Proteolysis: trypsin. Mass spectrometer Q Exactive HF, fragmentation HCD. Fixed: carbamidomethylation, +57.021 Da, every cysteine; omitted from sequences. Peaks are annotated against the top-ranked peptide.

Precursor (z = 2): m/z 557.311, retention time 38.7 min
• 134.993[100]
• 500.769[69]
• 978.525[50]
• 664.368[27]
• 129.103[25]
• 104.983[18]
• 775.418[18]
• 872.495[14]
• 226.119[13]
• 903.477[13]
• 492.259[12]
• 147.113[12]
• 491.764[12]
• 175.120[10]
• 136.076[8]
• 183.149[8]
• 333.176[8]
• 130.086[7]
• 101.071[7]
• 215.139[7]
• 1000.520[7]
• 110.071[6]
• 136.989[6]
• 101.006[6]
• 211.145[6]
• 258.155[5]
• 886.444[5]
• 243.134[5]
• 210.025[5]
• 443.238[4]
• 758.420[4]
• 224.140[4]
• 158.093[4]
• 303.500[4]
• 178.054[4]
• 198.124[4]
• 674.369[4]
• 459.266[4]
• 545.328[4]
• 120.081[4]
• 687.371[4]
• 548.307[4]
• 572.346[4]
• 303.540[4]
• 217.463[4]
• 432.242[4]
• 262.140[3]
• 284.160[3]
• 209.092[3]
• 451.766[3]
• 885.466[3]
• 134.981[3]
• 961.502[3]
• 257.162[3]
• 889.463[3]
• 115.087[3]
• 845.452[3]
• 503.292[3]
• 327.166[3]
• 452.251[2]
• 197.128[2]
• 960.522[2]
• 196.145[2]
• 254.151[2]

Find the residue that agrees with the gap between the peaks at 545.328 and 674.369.
It works out to 129.041, which fits glutamate (E) (residue mass 129.043).

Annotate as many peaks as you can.
101.071: imm(Q), 129.103: y(1)-H2O, 130.086: y(1)-NH3, 147.113: y(1), 183.149: a(2), 211.145: b(2), 262.140: y(2), 327.166: int. PQT, 333.176: y(3), 432.242: y(4), 443.238: y(8)-H2O++, 491.764: y(9)-H2O++, 492.259: y(9)-NH3++, 500.769: y(9)++, 545.328: y(5), 548.307: prec-H2O++, 664.368: b(6)-H2O, 674.369: y(6), 775.418: y(7), 885.466: y(8)-H2O, 886.444: y(8)-NH3, 903.477: y(8), 1000.520: y(9)

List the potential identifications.
LPQTELVADK
Assignment confidence: 99%

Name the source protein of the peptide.
Chaperone protein HtpG (htpG, A0A3D9JSM1, Cohnella phaseoli), residues 447 to 456; it is shared, with other genes numbering 1.

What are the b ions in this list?
b2.

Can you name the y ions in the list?
y1, y2, y3, y4, y5, y6, y7, y8 and y9.

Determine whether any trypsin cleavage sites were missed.
It has none.